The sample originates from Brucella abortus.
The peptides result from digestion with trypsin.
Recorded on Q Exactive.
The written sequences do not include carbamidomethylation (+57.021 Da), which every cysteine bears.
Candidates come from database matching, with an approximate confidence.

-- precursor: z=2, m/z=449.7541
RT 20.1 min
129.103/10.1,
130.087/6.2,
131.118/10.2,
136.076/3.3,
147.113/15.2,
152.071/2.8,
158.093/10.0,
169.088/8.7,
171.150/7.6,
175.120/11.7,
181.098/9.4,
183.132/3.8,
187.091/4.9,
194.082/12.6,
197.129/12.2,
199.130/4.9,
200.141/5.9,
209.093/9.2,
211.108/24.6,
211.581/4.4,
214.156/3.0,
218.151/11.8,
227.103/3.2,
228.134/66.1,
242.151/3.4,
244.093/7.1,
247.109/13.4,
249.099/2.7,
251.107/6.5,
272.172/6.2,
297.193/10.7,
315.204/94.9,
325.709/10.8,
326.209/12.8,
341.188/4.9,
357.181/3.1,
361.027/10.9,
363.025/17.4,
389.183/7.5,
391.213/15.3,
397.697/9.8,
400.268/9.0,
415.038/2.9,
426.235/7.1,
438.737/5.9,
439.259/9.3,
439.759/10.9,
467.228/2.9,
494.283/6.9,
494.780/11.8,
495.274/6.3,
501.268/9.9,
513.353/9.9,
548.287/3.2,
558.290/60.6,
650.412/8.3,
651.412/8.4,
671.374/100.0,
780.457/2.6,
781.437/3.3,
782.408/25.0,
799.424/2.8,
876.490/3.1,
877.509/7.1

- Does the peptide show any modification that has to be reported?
  No, there is none to report.

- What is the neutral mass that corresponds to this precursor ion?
  A neutral mass of 897.494 Da follows from (m/z − 1.00728) × 2.

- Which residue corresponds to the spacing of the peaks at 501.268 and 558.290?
  The two peaks differ by 57.022; this matches glycine (G), residue mass 57.021.

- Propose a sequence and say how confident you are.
  VQLGGEPAK
Posterior probability: 0.99

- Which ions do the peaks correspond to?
  m/z 129.103: y1-H2O
m/z 130.087: y1-NH3
m/z 147.113: y1
m/z 200.141: a2
m/z 209.093: int EP-H2O
m/z 211.108: b2-NH3
m/z 214.156: int QL-CO
m/z 218.151: y2
m/z 227.103: int EP
m/z 228.134: b2
m/z 242.151: int QL
m/z 244.093: int GGE
m/z 297.193: y3-H2O
m/z 315.204: y3
m/z 391.213: y8-H2O++
m/z 426.235: y4-H2O
m/z 501.268: y5
m/z 558.290: y6
m/z 671.374: y7
m/z 782.408: y8-NH3